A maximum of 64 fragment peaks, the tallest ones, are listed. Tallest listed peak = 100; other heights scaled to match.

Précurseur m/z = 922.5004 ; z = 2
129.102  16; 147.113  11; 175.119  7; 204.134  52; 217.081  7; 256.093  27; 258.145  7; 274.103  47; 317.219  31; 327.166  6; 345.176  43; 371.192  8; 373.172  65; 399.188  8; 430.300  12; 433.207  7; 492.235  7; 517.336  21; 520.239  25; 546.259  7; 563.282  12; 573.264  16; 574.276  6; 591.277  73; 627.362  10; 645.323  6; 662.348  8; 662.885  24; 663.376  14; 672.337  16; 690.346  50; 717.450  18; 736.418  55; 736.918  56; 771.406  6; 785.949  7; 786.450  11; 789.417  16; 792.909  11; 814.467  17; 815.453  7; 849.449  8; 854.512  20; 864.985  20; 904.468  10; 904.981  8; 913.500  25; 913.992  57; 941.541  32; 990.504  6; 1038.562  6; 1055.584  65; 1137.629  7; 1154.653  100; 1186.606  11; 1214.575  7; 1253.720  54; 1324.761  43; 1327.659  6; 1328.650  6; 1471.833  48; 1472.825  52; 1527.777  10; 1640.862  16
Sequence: DTGVFAVVNSHSLSLLGK
Assignment confidence: 0.99
Competing matches: none
Mods: none | Mass error: +1.2 ppm | Intensity explained: 91% | Cleavages seen: 17 of 17 | Measured neutral mass: 1842.986 Da | Order taken from the database: none
Peak annotations:
y1-H2O 129.102
y1 147.113
y2 204.134
b2 217.081
b3-H2O 256.093
internal TGV 258.145
b3 274.103
y3 317.219
a4 345.176
b4 373.172
y4 430.300
y5 517.336
b5 520.239
a6 563.282
b6-H2O 573.264
b6 591.277
y12(2+) 627.362
a7 662.348
y13(2+) 662.885
b7-H2O 672.337
b7 690.346
y7 717.450
y14(2+) 736.418
y14(2+)+i 736.918
b8-H2O 771.406
y15(2+) 785.949
y15(2+)+i 786.450
b8 789.417
y16(2+) 814.467
b17(2+) 849.449
y8 854.512
y17(2+) 864.985
prec-H2O(2+) 913.500
prec-NH3(2+) 913.992
y9 941.541
y10-NH3 1038.562
y10 1055.584
y11-NH3 1137.629
y11 1154.653
b12 1214.575
y12 1253.720
y13 1324.761
b13 1327.659
y14 1471.833
y14+i 1472.825
b15 1527.777
b16 1640.862

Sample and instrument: Fragmentation type: HCD. These are synthetic peptides, not a digest.